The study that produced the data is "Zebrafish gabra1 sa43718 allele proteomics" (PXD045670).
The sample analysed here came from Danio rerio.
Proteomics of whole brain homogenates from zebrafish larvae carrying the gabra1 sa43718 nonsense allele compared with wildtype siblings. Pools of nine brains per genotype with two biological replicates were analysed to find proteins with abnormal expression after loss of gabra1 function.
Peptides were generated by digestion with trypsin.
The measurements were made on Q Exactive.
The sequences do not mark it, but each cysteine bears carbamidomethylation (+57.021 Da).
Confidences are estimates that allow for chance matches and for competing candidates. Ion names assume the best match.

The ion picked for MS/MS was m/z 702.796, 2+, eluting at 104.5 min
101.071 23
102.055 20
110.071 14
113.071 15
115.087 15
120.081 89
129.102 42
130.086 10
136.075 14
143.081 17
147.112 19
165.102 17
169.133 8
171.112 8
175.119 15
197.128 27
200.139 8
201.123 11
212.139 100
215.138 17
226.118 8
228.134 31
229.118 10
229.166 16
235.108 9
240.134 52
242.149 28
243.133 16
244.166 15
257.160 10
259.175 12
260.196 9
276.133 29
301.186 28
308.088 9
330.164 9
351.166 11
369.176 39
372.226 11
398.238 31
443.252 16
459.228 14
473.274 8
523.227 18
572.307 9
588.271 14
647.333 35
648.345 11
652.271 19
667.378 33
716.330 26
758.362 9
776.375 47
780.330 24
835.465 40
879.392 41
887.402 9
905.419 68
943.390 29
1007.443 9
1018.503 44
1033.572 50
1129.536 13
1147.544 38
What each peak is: 175.119: y1 +R | 523.227: y4 +SNM[+15.9949] | 652.271: y5 +E | 780.330: y6 +Q | 943.390: y7 +Y | 459.228: y4-64 | 588.271: y5-64 | 716.330: y6-64 | 879.392: y7-64 | 101.071: imm Q | 102.055: imm E | 120.081: imm F | 136.075: imm Y
Proposed peptide: ADFQYQESNM[+15.9949]R
Match confidence: 0.90
Cleavages seen: 5 of 10
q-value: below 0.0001
Source protein: Protein FAM76B (fam76b, Q6PBM7)
Residues: 271-281
Species: Danio rerio